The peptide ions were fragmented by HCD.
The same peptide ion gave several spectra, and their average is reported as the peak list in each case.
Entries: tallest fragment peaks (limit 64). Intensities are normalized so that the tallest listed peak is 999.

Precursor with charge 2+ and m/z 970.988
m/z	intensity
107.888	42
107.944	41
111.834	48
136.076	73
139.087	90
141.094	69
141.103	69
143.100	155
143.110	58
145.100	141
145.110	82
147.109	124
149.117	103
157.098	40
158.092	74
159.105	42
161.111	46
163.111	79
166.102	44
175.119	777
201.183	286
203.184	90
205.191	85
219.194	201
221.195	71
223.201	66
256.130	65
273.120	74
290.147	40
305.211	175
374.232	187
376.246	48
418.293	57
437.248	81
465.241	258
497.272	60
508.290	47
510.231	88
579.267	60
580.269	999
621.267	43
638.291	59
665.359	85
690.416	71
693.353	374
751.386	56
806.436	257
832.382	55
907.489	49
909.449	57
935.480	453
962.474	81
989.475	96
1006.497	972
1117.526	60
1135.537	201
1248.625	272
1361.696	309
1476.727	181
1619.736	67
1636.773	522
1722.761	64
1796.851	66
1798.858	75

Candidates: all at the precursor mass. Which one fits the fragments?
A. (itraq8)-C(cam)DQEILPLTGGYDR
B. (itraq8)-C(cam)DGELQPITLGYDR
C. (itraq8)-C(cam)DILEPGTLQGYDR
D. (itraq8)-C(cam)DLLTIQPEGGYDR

Answer: C

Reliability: almost certain
Explained peaks: 175.119 y1; 290.147 y2; 510.231 y4; 638.291 y5; 751.386 y6; 909.449 y8; 1006.497 y9; 1135.537 y10; 1248.625 y11; 1361.696 y12; 1476.727 y13; 465.241 b1; 580.269 b2; 693.353 b3; 806.436 b4; 935.480 b5; 158.092 y1-NH3; 273.120 y2-NH3; 621.267 y5-NH3; 989.475 y9-NH3; 1117.526 y10-H2O; 437.248 a1; 665.359 a3; 907.489 a5; 962.474 p-NH3++; 256.130 int. PGT; 497.272 int. PGTLQ; 136.076 imm(Y); 305.211 intact tag